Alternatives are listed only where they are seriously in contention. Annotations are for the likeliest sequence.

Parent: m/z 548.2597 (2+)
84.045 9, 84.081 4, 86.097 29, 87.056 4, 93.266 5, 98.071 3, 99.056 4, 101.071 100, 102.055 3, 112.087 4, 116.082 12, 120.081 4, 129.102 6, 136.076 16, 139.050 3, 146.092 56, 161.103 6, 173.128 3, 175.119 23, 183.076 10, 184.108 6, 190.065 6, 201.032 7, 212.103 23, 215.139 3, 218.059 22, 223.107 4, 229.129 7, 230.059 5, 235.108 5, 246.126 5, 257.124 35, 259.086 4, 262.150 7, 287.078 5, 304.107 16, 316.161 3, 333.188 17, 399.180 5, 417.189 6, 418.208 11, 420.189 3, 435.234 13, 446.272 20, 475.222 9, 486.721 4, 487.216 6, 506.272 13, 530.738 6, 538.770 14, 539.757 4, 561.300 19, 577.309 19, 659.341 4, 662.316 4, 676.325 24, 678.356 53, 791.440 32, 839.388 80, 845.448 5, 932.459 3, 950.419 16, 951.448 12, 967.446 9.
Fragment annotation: 175.12: y1, 262.15: y2, 333.19: y3, 446.27: y4, 561.30: y5, 676.33: y6, 839.39: y7, 967.45: y8, 257.12: b2, 420.19: b3, 316.16: y3-NH3, 950.42: y8-NH3, 475.22: y8-H2O^2, 101.07: a1, 229.13: a2, 84.05: imm(Q-NH3), 86.10: imm(L/I), 112.09: imm(R-NH3), 136.08: imm(Y)
Hits:
1. [+57.0215]-AQYDDIASR - fairly high, 90%
Calculated monoisotopic mass: 1094.4993 Da
Precursor neutral mass: 1094.505 Da
Stretches of unproven order: none

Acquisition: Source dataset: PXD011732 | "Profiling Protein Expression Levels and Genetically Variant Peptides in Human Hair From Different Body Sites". The sample was obtained from Homo sapiens. The digesting enzyme was trypsin. Acquired on Q Exactive with HCD.